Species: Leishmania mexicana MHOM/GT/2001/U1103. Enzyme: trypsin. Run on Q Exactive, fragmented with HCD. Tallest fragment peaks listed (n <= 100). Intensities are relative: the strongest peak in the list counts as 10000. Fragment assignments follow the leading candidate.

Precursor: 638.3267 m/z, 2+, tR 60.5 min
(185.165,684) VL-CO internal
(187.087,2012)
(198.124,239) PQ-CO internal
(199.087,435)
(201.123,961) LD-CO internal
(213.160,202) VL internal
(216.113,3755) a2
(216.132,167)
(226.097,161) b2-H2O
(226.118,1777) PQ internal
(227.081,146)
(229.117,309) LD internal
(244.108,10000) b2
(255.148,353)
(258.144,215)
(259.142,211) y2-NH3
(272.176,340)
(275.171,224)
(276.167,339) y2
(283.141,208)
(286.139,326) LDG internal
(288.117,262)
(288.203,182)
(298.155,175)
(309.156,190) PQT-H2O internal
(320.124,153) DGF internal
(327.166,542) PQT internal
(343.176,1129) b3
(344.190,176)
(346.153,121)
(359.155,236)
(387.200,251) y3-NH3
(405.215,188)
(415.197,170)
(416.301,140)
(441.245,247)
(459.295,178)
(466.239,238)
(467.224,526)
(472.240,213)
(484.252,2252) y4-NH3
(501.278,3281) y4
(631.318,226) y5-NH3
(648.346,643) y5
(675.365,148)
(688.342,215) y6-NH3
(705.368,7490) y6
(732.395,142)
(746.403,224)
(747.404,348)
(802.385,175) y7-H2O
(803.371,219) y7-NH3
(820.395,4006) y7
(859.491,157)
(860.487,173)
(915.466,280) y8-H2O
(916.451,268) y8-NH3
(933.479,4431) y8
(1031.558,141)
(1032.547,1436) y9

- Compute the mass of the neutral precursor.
  By the relation M = (m/z − 1.00728) × 2, M is 1274.639 Da.

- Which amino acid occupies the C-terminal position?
  It is arginine (R).

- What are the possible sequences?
  GWVLDGFPQTR [99%]

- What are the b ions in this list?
  b2 and b3.

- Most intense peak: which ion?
  The peak at m/z 244.108 comes from b2, that is, the first 2 residues (GW), charge 1+.

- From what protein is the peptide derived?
  Uncharacterized protein (LMXM_16_0020, E9AQF8), residues 109 to 119.